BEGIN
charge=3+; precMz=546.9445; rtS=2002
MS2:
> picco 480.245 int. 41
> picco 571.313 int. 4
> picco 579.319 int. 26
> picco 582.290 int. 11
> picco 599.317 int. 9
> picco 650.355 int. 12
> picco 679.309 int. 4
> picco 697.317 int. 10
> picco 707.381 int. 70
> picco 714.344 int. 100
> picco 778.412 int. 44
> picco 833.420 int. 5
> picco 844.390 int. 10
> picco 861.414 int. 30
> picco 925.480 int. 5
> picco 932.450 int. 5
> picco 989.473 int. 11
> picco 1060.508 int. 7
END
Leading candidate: KLENNDFAGAVFEGK (confidence 0.99)
Mods: none
Annotation: y4 480.245; y5 579.319; b5-17 582.290; b5 599.317; y6 650.355; b6-17 697.317; y7 707.381; b6 714.344; y8 778.412; a7 833.420; b7-17 844.390; b7 861.414; y9 925.480; b8 932.450; b9 989.473; b10 1060.508

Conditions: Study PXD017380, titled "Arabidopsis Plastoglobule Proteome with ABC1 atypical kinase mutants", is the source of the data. Source organism: Arabidopsis thaliana. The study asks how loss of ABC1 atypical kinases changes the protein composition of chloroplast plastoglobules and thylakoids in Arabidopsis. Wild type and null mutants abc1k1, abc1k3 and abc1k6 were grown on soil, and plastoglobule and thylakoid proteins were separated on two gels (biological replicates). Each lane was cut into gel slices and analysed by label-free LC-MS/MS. Recorded for this sample: strain: Col-0; time: 2.5 weeks growth; medium: soil, 16 hour photoperiod. The sample was digested using trypsin. For these measurements the instrument was Q Exactive.